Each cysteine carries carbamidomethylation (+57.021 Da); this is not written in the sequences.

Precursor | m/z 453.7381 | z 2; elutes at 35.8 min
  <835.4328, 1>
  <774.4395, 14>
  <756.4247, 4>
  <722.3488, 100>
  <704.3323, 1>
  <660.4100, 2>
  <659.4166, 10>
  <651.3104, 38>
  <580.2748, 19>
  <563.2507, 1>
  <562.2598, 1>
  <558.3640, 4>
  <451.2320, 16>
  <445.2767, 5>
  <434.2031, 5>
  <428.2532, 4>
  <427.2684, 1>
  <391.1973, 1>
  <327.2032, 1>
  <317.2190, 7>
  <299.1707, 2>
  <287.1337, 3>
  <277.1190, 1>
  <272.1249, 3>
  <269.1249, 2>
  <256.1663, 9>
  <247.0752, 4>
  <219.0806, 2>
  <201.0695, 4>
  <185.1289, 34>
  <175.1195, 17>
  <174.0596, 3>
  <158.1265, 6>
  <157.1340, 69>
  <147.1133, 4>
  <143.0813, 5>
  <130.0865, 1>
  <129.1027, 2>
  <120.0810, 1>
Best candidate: ALAAEFER (firm)
Modifications: none | Chemical formula: C40H63N11O13 | Monoisotopic mass: 905.4607 Da | Mass error: +1.1 ppm | Bond coverage: 6 of 7 | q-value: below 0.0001 | From protein: ATP-dependent helicase (BruAb1_1754, Q57BB2) | Protein positions: 541-548 | Species: Brucella abortus | Measured neutral mass: 905.462 Da | Order not fixed by the main ion series: F6-E7
Labelled peaks:
* 120.0810 = Imm-F
* 143.0813 = internal AA
* 157.1340 = a2
* 175.1195 = y1
* 185.1289 = b2
* 256.1663 = b3
* 272.1249 = internal AAE
* 277.1190 = internal EF
* 287.1337 = y2-NH3
* 327.2032 = b4
* 434.2031 = y3-NH3
* 451.2320 = y3
* 562.2598 = y4-H2O
* 563.2507 = y4-NH3
* 580.2748 = y4
* 651.3104 = y5
* 704.3323 = y6-H2O
* 722.3488 = y6
* 835.4328 = y7
Another precursor seems to contribute: MDTLQGLK/2 at m/z 453.24, with y1 147.1133, b2 247.0752, y3 317.2190, y4 445.2767, y5 558.3640, y7 774.4395

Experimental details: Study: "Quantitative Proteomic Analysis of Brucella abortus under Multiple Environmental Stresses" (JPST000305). The sample analysed here came from Brucella abortus. The sample: strain: 104-M; material: cells. Proteins were digested with trypsin. MS/MS acquired on Q Exactive.